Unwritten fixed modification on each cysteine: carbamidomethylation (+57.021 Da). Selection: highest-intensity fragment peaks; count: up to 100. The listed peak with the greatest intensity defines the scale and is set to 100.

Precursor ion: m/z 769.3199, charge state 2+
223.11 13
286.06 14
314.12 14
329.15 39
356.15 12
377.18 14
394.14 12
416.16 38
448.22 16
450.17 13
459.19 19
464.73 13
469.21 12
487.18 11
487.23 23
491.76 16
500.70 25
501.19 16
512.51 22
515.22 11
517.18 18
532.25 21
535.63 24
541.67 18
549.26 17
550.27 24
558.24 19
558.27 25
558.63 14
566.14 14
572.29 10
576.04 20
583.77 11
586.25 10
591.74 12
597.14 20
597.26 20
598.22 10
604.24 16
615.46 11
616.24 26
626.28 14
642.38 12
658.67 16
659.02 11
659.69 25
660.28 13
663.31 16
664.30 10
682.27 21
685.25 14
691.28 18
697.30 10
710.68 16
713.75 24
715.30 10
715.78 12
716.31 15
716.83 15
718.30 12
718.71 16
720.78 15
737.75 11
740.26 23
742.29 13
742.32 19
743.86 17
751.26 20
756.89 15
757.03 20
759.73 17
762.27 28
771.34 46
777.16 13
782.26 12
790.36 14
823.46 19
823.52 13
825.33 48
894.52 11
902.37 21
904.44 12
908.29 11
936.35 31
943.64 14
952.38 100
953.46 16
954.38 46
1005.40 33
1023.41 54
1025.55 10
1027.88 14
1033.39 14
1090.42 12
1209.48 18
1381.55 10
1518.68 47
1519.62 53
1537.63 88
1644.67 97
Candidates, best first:
#1 VGGDWAECNTADSR (confidence 99%)
PTMs: only the fixed ones
Elemental formula: C61H92N20O25S
Calculated mass: 1536.6263 Da
Precursor mass error: -0.7 ppm
Bonds covered: 9 of 13
Precursor neutral mass: 1536.625 Da
Order not fixed by the main ion series: V1-G2, G3-D4, D12-R14
Annotated peaks:
| m/z | ion |
|---|---|
| 377.18 | y(3) |
| 448.22 | y(4) |
| 549.26 | y(5) |
| 663.31 | y(6) |
| 952.38 | y(8) |
| 1023.41 | y(9) |
| 1209.48 | y(10) |
| 1381.55 | y(12) |
| 691.28 | y(12)++ |
| 329.15 | b(4) |
| 515.22 | b(5) |
| 586.25 | b(6) |
| 715.30 | b(7) |
| 1090.42 | b(10) |
| 532.25 | y(5)-NH3 |
| 1005.40 | y(9)-H2O |
| 682.27 | y(12)-H2O++ |
| 697.30 | b(7)-H2O |
| 487.23 | a(5) |
| 558.27 | a(6) |
| 1537.63 | parent |

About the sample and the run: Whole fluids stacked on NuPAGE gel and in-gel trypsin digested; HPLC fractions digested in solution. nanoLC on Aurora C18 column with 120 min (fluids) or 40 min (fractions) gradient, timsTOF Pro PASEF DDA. Proteolytic enzyme: trypsin. The spectra were recorded on timsTOF Pro.